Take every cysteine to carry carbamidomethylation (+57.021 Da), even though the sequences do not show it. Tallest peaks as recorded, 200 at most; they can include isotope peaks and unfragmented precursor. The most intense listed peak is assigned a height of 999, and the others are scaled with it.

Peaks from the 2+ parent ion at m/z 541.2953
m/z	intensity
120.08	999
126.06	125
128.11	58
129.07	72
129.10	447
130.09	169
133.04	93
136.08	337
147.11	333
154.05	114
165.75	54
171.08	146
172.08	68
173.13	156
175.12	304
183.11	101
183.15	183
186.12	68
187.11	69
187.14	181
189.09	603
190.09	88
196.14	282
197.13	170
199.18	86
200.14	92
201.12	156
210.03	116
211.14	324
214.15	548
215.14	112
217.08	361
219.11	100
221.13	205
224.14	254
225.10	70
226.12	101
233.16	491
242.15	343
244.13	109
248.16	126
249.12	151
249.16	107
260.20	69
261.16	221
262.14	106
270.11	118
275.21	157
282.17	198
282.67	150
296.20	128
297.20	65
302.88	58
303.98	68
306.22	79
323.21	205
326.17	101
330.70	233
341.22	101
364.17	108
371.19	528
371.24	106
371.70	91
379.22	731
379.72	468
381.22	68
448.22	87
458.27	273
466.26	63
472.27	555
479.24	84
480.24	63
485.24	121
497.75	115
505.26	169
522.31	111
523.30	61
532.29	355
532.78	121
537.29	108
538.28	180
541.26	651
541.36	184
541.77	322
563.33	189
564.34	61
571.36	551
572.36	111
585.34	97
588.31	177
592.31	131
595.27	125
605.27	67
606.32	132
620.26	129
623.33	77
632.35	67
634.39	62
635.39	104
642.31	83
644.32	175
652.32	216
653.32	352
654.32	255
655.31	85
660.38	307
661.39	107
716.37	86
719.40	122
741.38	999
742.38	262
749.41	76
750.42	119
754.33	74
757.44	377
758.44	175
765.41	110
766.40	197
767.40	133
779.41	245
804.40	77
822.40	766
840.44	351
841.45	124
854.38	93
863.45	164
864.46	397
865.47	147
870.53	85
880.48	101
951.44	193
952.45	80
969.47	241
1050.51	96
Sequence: QIVPGDPLDK
Certainty: 0.99
Other possibilities: -
Molecular formula: C48H80N12O16
Intensity explained: 25%
Cleavages seen: 6 of 9
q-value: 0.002
Protein: 116 kDa U5 small nuclear ribonucleoprotein component (Eftud2, G3HLL4)
Protein's organism: Cricetulus griseus
Cleavage: one end was not made by the enzyme
Stretches of unproven order: Q1-I2, G5-D6, P7-L8
Fragment annotation: 129.10 (y1-H2O); 130.09 (y1-NH3); 147.11 (y1); 214.15 (a2); 224.14 (b2-H2O); 242.15 (b2); 244.13 (y2-H2O); 262.14 (y2); 270.11 (internal PGD); 323.21 (b3-H2O); 326.17 (internal DPL); 341.22 (b3); 371.19 (y7^2); 371.70 (y7^2+i); 472.27 (y4); 480.24 (internal PGDPL); 532.29 (p-H2O^2); 532.78 (p-NH3^2); 592.31 (b6-H2O); 595.27 (internal PGDPLD); 644.32 (y6); 741.38 (y7); 742.38 (y7+i); 840.44 (y8)

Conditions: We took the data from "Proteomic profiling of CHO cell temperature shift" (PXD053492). Species of origin: Cricetulus griseus. The sample: strain: CHO-K1 (monoclonal antibody producing); material: cells; medium: SFM-II; treatment: temperature shift to 31 °C. The protease here was trypsin. Mass spectrometer: Orbitrap Eclipse. Fragmentation method: HCD.